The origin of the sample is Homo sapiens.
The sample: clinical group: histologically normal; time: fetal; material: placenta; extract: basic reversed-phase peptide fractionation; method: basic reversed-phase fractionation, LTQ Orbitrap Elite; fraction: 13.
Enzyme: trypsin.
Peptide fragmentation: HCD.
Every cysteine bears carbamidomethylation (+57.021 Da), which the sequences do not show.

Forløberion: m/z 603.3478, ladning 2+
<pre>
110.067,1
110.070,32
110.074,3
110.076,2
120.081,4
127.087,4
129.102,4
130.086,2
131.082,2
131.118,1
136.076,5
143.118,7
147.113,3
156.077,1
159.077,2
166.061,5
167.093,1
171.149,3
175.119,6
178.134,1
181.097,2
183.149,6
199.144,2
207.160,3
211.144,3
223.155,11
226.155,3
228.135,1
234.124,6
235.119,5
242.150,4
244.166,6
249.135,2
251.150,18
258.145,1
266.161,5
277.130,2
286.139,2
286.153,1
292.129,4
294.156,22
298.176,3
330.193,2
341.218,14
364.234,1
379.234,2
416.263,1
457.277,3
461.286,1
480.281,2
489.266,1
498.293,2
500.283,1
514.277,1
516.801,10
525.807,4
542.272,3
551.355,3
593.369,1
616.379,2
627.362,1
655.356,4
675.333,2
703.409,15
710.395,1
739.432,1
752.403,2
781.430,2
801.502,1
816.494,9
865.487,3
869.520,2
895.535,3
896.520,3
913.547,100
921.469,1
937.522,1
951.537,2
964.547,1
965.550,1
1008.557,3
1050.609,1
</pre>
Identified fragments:
913.55 → y8
110.07 → H immonium
703.41 → y6
516.80 → y9-H2O++
816.49 → y7
183.15 → int. PI-CO
175.12 → y1
235.12 → int. HP
242.15 → int. LQ
525.81 → y9++
896.52 → y8-NH3
895.54 → y8-H2O
457.28 → y8++
298.18 → int. PIS
211.14 → int. PI
616.38 → y5
498.29 → int. PISVT
286.15 → y2-NH3
416.26 → y3
500.28 → y4-NH3
1050.61 → y9
Top hit: (+42.01)-LHPISVTLQR
Confidence: probable, 90%
Elemental formula: C54H92N16O15
Theoretical neutral mass: 1204.6928 Da
Share of listed intensity explained: 51%
Cleavages seen: 7 of 9
Taxon: Homo sapiens
Neutral mass: 1204.681 Da
Residues whose order the peaks leave open: V6-T7, L8-Q9